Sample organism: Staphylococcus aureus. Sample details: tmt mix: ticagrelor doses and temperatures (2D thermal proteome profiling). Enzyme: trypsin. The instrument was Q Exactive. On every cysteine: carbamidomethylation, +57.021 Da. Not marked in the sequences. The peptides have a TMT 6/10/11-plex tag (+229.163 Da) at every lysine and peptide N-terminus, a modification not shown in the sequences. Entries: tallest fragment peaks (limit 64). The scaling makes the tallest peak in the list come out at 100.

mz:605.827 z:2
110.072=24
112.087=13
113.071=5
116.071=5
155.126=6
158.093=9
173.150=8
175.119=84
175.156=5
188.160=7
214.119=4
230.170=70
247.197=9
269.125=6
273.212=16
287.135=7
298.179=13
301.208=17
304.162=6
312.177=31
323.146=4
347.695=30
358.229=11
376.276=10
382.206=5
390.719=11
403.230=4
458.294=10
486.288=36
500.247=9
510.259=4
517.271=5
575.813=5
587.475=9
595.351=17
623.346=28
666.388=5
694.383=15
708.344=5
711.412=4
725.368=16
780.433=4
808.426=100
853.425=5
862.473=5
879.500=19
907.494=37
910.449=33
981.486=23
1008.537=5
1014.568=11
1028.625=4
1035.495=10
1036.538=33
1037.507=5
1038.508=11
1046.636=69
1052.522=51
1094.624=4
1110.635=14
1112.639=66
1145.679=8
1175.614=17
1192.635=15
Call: AGQHANVER
Probability correct: 99%
Theoretical neutral mass: 1209.6417 Da; Explained intensity: 63%; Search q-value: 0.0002; Observed mass: 1209.639 Da; Order not shown by the fragments: none
Peaks accounted for: {"b6": 808.426, "y1": 175.119, "tag ion": 230.170, "b7": 907.494, "b3": 486.288, "y8": 910.449, "b8": 1036.538, "b4 2+": 312.177, "b5 2+": 347.695, "b4": 623.346, "imm(H)": 110.072, "a7": 879.500, "a4": 595.351, "b1": 301.208, "y6": 725.368, "a1": 273.212, "b5": 694.383, "imm(R-NH3)": 112.087, "b2": 358.229, "a3": 458.294, "y4-NH3": 500.247, "y1-NH3": 158.093, "y2-NH3": 287.135, "y2": 304.162, "y6-NH3": 708.344, "y4": 517.271, "y7": 853.425, "a5": 666.388, "a8": 1008.537, "internal GQH": 323.146, "a6": 780.433, "b8-NH3 2+": 510.259, "y3": 403.230, "internal NV": 214.119}